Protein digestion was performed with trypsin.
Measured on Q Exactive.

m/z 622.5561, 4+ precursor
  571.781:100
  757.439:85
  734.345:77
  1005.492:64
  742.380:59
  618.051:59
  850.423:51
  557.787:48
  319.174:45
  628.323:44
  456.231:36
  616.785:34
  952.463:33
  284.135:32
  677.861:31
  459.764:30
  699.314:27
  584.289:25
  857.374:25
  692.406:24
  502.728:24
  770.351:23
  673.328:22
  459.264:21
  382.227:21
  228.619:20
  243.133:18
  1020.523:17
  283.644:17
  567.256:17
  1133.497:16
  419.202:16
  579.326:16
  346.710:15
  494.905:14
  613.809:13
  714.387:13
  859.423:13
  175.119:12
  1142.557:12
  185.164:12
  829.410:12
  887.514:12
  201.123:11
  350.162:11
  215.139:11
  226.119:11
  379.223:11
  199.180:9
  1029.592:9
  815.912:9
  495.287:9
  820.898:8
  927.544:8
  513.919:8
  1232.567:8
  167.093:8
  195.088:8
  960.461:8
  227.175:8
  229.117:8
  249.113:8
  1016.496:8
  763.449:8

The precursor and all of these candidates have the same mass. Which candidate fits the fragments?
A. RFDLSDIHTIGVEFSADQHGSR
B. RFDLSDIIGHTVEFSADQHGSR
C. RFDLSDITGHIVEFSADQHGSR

Answer: C (RFDLSDITGHIVEFSADQHGSR).

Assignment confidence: 99%
Peak identities:
571.781 b10 2+
734.345 b6
1005.492 b9
742.380 b13 2+
618.051 prec-H2O 4+
850.423 b15-H2O 2+
319.174 y3
628.323 b11 2+
456.231 y4
616.785 y11 2+
952.463 b17 2+
284.135 y5-NH3 2+
677.861 b12 2+
699.314 y6
584.289 y5
857.374 y8
502.728 y9 2+
770.351 y7
673.328 y12 2+
228.619 y4 2+
283.644 y5-H2O 2+
567.256 y10 2+
1133.497 y10
419.202 b3
494.905 y13 3+
859.423 b15 2+
175.119 y1
1142.557 b10
829.410 b7-H2O
201.123 int. LS
350.162 y6 2+
215.139 int. IT
815.912 b14 2+
820.898 y15 2+
513.919 y14 3+
1232.567 y11
167.093 int. GH-CO
195.088 int. GH
229.117 int. DL
1016.496 b18 2+
Likely also present: HAIVSAIAATAVPALVMAR, 3+, precursor 621.36. Ions: b6 579.326, b7 692.406, y7 757.439, b8 763.449, y9 927.544